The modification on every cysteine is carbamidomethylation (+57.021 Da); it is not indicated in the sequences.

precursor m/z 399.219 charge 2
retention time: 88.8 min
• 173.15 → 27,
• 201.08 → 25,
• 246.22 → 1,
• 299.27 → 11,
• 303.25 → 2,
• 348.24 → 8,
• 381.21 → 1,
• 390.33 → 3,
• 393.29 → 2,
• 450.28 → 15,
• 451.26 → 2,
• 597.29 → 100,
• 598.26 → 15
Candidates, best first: {"SLFGFAR": "99%"}
Bond coverage: 4 of 6
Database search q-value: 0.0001
Protein match: CDGSH iron-sulfur domain-containing protein 2 homologue (CGI_10021849, K1RGS5)
Protein's organism: Magallana gigas
Precursor neutral mass: 796.423 Da
Labelled peaks:
- y2, 246.22
- y3, 393.29
- y4, 450.28
- y5, 597.29
- y5^2, 299.27
- b2, 201.08
- b3, 348.24
- a2, 173.15
- p-H2O^2, 390.33
- y4+i, 451.26
- y5+i, 598.26

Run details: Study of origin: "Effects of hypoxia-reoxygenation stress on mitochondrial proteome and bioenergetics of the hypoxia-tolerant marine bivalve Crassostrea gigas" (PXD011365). Organism of origin: Magallana gigas. Peptides were produced with trypsin as the protease. Fragmentation | CID. Fragment masses are of low resolution, good to about 0.5 m/z.